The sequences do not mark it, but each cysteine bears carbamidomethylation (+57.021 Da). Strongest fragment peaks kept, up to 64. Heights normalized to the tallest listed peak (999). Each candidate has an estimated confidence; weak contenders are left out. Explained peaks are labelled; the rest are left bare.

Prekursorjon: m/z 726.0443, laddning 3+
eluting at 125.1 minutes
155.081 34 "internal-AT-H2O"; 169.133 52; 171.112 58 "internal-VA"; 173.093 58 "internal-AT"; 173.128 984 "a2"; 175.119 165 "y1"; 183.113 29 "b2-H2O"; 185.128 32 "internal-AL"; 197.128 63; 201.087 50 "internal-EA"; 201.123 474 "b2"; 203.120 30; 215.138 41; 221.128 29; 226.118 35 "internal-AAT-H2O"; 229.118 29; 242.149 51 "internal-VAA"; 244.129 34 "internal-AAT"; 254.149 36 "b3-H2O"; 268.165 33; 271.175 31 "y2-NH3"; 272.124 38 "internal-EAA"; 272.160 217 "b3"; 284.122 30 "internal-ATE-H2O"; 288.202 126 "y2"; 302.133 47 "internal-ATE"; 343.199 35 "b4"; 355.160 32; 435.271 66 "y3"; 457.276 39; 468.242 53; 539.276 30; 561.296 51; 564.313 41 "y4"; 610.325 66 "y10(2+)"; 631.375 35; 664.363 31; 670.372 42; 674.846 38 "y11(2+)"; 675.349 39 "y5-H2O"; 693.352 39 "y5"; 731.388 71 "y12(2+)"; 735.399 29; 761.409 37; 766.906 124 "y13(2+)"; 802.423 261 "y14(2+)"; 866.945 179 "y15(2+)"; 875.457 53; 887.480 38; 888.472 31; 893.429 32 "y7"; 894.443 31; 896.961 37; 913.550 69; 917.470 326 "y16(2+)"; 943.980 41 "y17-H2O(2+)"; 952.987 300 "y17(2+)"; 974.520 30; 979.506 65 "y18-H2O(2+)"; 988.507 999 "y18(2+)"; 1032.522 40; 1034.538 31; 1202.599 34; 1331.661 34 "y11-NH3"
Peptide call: TVAATEAALEAVRAEEEFLR - 99%
PTMs: none | Molecular formula: C94H154N26O33 | Theoretical neutral mass: 2175.1172 Da | Explained intensity: 83% | Bonds covered: 15 of 19 | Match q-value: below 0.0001 | Protein: DNA repair protein RecN (recN, Q5LU51) | Organism: Ruegeria pomeroyi | Measured neutral mass: 2175.111 Da

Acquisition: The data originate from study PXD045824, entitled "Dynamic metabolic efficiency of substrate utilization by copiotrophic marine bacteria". Species in the dataset: Alteromonas macleodii and Ruegeria pomeroyi DSS-3. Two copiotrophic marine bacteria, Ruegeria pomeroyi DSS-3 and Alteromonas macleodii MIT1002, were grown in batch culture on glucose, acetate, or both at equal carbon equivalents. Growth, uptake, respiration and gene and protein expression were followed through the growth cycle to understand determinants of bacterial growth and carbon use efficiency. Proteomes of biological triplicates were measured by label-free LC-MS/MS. Sample details: strain: DSS-3; material: cells; medium: acetate. Peptides were produced with trypsin as the protease. Recorded on Orbitrap Fusion.